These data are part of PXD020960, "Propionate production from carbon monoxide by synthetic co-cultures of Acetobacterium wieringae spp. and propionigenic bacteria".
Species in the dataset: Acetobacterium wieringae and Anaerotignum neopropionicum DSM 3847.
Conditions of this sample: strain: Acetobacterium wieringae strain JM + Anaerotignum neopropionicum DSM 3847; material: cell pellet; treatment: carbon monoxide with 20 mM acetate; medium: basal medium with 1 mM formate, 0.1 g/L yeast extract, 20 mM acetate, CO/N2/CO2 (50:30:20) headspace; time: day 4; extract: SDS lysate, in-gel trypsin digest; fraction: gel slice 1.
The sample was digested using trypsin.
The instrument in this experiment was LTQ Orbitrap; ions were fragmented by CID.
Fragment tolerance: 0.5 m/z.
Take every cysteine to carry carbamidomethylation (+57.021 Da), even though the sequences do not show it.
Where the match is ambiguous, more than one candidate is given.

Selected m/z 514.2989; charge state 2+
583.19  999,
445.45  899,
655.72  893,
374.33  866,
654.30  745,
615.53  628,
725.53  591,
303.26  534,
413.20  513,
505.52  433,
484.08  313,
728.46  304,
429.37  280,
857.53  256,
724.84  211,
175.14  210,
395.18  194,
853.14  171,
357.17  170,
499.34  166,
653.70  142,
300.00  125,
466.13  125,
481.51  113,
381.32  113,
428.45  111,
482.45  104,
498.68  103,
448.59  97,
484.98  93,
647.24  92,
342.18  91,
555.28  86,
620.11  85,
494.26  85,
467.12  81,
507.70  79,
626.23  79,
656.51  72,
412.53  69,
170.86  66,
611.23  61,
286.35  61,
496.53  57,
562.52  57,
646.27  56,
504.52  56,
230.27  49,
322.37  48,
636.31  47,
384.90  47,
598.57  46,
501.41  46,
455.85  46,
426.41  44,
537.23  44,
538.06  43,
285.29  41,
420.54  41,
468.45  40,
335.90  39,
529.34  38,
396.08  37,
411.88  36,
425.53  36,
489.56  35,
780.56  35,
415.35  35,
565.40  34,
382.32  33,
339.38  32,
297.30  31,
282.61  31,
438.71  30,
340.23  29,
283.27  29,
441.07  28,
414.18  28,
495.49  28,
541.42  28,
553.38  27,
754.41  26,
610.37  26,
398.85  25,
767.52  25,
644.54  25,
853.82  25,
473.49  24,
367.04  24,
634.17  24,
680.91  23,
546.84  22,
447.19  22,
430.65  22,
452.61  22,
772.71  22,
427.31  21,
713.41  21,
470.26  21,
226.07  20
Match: AVELVAAAQR
Match probability: 0.99
Formula: C44H78N14O14
Precursor error: +1.0 ppm
Share of listed intensity explained: 61%
Backbone bonds with an ion: 7 of 9
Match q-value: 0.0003
From protein: Ig domain-containing protein (FXB42_07885, A0A5D0WN88)
Protein positions: 831-840
Measured neutral mass: 1026.583 Da
Peak annotations: b6 = 583.19 | y4 = 445.45 | y3 = 374.33 | b7 = 654.30 | y6 = 615.53 | b8 = 725.53 | y2 = 303.26 | b4 = 413.20 | prec-H2O++ = 505.52 | y7 = 728.46 | y8++ = 429.37 | y8 = 857.53 | y1 = 175.14 | b4-H2O = 395.18 | y3-NH3 = 357.17 | y5-NH3 = 499.34 | b3 = 300.00 | b5-H2O = 494.26 | b7-H2O = 636.31 | b4-H2O isotope = 396.08 | b6-H2O = 565.40 | b4 isotope = 414.18